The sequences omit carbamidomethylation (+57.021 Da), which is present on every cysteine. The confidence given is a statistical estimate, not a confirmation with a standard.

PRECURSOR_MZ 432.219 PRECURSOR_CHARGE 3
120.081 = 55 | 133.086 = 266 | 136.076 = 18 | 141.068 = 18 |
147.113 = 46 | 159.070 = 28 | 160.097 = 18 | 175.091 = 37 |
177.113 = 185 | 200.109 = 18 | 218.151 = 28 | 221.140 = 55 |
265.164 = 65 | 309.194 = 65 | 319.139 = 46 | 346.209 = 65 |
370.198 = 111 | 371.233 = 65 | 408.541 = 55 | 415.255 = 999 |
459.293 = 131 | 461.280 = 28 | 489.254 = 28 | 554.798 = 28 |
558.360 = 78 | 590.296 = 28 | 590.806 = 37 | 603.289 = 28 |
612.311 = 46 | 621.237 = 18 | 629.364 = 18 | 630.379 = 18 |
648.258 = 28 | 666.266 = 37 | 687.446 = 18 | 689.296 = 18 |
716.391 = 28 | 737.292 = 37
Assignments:
* 147.113 = y(1)
* 218.151 = y(2)
* 346.209 = y(4)
* 459.293 = y(5)
* 558.360 = y(6)
* 666.266 = b(7)
* 737.292 = b(8)
* 120.081 = Imm-F
Proposed sequence: FDMGGSAAVLGAAK
Match probability: 90%
Could also be: none
Modifications: none; Chemical formula: C56H91N15O18S; Theoretical neutral mass: 1293.6387 Da; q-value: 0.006; Protein match: Leucine aminopeptidase 1-like (LOC101488227, A0A1S2YP09); Position in protein: 363-376; Organism: Cicer arietinum; Order not shown by the fragments: F1-A7, G11-A12

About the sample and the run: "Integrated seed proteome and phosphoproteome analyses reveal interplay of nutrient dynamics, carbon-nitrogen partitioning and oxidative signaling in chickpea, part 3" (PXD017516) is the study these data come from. The sample was prepared from Cicer arietinum. Protein digestion was performed with trypsin. The experiment used TripleTOF 6600 as its mass spectrometer.